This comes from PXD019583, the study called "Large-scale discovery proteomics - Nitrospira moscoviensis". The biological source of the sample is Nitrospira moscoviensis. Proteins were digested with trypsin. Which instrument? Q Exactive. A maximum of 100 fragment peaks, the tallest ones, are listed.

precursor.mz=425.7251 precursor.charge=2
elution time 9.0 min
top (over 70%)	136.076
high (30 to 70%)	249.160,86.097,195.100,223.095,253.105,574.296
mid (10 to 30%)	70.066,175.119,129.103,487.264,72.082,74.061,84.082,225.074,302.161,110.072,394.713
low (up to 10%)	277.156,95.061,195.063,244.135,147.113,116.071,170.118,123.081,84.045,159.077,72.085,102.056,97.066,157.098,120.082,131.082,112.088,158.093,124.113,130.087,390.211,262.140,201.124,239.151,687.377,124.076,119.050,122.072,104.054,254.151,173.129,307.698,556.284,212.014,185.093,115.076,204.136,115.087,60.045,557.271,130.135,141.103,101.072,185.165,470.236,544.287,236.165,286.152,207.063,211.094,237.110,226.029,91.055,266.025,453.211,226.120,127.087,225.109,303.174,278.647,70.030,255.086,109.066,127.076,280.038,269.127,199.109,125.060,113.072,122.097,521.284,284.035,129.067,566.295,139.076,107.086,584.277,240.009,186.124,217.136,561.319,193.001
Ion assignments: immonium S (60.045), immonium P (70.066), immonium Q-NH3 (84.045), immonium L/I (86.097), immonium Q (101.072), immonium R-NH3 (112.088), immonium Y (136.076), internal SP-CO (157.098), y1-NH3 (158.093), internal LS-CO (173.129), y1 (175.119), internal SP (185.093), internal LS (201.124), y4++ (244.135), a2 (249.160), b2 (277.156), y5-H2O++ (278.647), y2-NH3 (286.152), y3 (390.211), y4-NH3 (470.236), y4 (487.264), y5-H2O (556.284), y5-NH3 (557.271), y5 (574.296), y6 (687.377)
Best match: YLSPSQR
Certainty: almost certain
Alternatives: n/a
Calculated mass: 849.4345 Da
Precursor mass error: +1.4 ppm
Source protein: Type II secretion system core protein G (gspG, A0A0K2GCE2)
Observed mass: 849.436 Da